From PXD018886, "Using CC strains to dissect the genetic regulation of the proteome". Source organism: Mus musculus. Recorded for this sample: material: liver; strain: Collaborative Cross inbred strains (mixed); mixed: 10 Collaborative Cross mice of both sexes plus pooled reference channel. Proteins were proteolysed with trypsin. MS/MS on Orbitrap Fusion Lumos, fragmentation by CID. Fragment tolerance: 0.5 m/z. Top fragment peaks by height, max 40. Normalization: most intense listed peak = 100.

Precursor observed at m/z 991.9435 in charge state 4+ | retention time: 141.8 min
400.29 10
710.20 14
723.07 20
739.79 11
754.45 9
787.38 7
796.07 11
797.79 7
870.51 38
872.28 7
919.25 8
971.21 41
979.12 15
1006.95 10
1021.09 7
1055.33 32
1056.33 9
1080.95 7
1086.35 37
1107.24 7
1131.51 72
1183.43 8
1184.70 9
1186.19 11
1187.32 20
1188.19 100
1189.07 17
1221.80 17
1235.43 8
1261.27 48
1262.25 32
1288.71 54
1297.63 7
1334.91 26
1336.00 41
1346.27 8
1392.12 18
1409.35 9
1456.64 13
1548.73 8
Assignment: [+229.1629]-IIMSDADMDWAVEQAHFALFFNQGQC[+57.0215]C[+57.0215]C[+57.0215]AGSR
Certainty: 90%
Elemental formula: C167[13C]4H255N46[15N]O52S5 | Theoretical neutral mass: 3963.7462 Da | Explained intensity: 39% | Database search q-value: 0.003 | Protein's organism: Mus musculus | Order taken from the database: I1-D9, W10-A18, L19-F20, G24-Q25, C27-R32
Labelled peaks:
| m/z | ion |
|---|---|
| 710.20 | y6+ |
| 723.07 | y12++ |
| 787.38 | y13-H2O++ |
| 870.51 | y7+ |
| 1055.33 | y9+ |
| 1056.33 | y9+ isotope |
| 1131.51 | b18++ |
| 1183.43 | y10+ |
| 1221.80 | b9+ |
| 1261.27 | b20++ |
| 1297.63 | y11+ |
| 1334.91 | b21++ |
| 1392.12 | b22++ |
| 1548.73 | b25++ |